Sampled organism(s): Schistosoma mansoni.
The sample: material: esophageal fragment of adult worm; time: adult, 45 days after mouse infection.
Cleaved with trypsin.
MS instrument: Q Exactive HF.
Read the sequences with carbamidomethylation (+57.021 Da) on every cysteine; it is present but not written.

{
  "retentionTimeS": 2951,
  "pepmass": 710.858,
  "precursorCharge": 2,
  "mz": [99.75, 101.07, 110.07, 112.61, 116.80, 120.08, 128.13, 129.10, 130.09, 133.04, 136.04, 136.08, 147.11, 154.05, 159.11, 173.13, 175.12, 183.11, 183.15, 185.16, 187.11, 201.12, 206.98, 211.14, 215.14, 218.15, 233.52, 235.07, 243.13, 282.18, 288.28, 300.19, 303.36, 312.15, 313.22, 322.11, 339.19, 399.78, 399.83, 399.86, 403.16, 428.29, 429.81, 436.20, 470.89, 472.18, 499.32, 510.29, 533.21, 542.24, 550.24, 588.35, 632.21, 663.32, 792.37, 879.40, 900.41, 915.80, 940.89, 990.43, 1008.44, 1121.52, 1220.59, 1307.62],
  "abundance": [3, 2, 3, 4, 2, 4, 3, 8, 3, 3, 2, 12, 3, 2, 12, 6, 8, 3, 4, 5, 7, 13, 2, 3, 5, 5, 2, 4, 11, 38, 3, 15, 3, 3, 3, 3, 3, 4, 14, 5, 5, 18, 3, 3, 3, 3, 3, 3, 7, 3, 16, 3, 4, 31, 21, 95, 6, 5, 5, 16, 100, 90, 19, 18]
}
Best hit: ISVLESELNTCR - confident
Chemical formula: C58H101N17O22S; Calculated mass: 1419.7028 Da; Intensity explained: 75%; Bonds covered: 10 of 11; Protein match: Vesicle docking protein P115, putative (A0A3Q0KST3); Position in protein: 702-713; Precursor neutral mass: 1419.701 Da; Order not fixed by the main ion series: T10-C11
Assignments: immonium C(cam) 133.04, int. SV-CO 159.11, a2 173.13, y1 175.12, b2-H2O 183.11, int. SV 187.11, b2 201.12, int. LE-CO 215.14, int. LE 243.13, b3-H2O 282.18, b3 300.19, y3 436.20, y4-NH3 533.21, y4 550.24, y5 663.32, y6 792.37, y7 879.40, y8-H2O 990.43, y8 1008.44, y9 1121.52, y10 1220.59, y11 1307.62